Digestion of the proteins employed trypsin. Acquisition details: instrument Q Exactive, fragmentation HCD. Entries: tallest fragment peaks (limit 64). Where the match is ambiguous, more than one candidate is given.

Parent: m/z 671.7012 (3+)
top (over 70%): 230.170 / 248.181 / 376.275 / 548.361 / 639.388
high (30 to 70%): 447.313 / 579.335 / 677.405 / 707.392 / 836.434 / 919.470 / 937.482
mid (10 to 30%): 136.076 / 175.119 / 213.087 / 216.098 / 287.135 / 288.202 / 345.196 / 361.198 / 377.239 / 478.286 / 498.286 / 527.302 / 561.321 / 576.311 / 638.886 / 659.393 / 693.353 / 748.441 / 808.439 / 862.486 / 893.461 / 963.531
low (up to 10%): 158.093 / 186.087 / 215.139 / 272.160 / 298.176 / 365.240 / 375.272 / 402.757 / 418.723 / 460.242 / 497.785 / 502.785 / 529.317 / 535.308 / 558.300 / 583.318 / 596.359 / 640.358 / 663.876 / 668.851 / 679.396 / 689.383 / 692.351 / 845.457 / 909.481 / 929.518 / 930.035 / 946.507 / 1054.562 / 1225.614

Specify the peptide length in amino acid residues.
14 amino acid residues.

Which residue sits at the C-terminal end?
Lysine, written K.

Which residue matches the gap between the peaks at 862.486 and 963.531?
The distance between the peaks is 101.045, which fits the residue mass of threonine (T), 101.048.

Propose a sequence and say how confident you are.
(+229.16)-FTTQETITNAETAK(+229.16)
Confidence: secure
Alternatives: nothing close

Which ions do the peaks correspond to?
376.275	y1
447.313	y2
548.361	y3
677.405	y4
748.441	y5
862.486	y6
963.531	y7
377.239	b1
478.286	b2
579.335	b3
707.392	b4
836.434	b5
937.482	b6
659.393	y4-H2O
845.457	y6-NH3
946.507	y7-NH3
561.321	b3-H2O
689.383	b4-H2O
919.470	b6-H2O
679.396	a4
808.439	a5
158.093	NA-CO internal
186.087	NA internal
215.139	TI internal
216.098	TN internal
287.135	TNA internal
230.170	whole tag

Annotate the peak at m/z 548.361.
The peak at m/z 548.361 is assigned to y3, which represents the last 3 residues (TAK), charge 1+.

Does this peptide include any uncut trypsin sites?
Zero.

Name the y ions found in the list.
y1, y2, y3, y4, y5, y6 and y7.